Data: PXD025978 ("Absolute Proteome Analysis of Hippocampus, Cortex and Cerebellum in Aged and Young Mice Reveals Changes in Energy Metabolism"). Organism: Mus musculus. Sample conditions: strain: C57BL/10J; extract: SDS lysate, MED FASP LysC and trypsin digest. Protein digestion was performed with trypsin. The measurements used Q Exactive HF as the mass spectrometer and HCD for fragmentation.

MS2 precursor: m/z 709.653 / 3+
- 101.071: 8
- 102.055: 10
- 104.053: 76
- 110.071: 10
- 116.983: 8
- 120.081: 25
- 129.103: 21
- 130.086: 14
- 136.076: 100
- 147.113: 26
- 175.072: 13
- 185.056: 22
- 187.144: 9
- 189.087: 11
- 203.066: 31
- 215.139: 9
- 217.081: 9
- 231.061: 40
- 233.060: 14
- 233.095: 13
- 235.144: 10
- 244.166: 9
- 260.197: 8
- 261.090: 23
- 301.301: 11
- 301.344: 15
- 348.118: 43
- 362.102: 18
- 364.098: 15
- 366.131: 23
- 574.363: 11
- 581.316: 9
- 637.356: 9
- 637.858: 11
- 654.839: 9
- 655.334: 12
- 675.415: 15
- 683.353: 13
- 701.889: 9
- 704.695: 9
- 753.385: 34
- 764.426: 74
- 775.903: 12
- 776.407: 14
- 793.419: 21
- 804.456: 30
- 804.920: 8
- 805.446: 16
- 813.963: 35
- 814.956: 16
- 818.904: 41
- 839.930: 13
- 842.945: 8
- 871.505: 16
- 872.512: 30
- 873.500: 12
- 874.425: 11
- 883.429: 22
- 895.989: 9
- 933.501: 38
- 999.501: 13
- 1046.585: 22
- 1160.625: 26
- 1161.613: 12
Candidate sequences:
1. DDMEMCELNLEETGLTRK (prob. 0.99)
PTMs: none; Intensity explained: 40%; Bond coverage: 12 of 17; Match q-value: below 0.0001; Observed mass: 2125.937 Da; Stretches of unproven order: C6-E7, G14-R17
Fragment ions: 147.113 = y1, 574.363 = y5, 675.415 = y6, 804.456 = y7, 933.501 = y8, 1046.585 = y9, 1160.625 = y10, 637.356 = y11^2+, 753.385 = y13^2+, 818.904 = y14^2+, 883.429 = y15^2+, 231.061 = b2, 362.102 = b3, 129.103 = y1-H2O, 130.086 = y1-NH3, 874.425 = y15-H2O^2+, 203.066 = a2, 364.098 = int(EMC), 102.055 = E immonium, 104.053 = M immonium, 637.858 = y11^2+ 13C